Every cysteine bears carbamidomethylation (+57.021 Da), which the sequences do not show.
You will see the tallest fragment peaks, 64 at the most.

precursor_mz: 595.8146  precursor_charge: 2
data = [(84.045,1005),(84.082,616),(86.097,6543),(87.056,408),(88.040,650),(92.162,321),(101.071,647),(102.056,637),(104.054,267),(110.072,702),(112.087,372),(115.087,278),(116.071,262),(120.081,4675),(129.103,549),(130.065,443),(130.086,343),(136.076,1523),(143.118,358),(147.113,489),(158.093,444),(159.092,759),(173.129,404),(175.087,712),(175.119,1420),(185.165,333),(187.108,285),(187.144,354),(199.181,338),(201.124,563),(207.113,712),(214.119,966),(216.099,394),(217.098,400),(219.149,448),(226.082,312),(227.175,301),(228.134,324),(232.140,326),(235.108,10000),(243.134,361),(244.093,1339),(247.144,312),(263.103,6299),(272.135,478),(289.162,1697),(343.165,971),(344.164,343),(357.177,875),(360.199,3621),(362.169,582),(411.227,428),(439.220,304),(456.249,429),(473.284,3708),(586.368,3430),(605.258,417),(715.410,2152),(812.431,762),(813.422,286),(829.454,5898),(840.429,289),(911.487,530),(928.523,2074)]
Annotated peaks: 175.119 = y1 | 232.140 = y2 | 289.162 = y3 | 360.199 = y4 | 473.284 = y5 | 586.368 = y6 | 715.410 = y7 | 829.454 = y8 | 928.523 = y9 | 263.103 = b2 | 362.169 = b3 | 605.258 = b5 | 158.093 = y1-NH3 | 272.135 = y3-NH3 | 812.431 = y8-NH3 | 911.487 = y9-NH3 | 344.164 = b3-H2O | 813.422 = b7-H2O | 88.040 = a1 | 235.108 = a2 | 199.181 = int(LI-CO) | 214.119 = int(VN) | 216.099 = int(NE-CO) | 219.149 = int(FV-CO) | 226.082 = int(NE-H2O) | 227.175 = int(LI) | 243.134 = int(EL) | 244.093 = int(NE) | 247.144 = int(FV) | 357.177 = int(NEL) | 456.249 = int(VNEL) | 84.045 = immonium E-H2O | 86.097 = immonium L/I | 87.056 = immonium N | 102.056 = immonium E | 112.087 = immonium R-NH3 | 120.081 = immonium F
Proposed sequence: DFVNELIAGGR
Match probability: 0.99
Modifications: none; Elemental formula: C52H83N15O17; Monoisotopic mass: 1189.6091 Da; Mass error: +4.6 ppm; Cleavages seen: 9 of 10; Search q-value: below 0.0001; Residues whose order the peaks leave open: D1-F2

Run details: The protease used was trypsin. Ion dissociation was performed by HCD.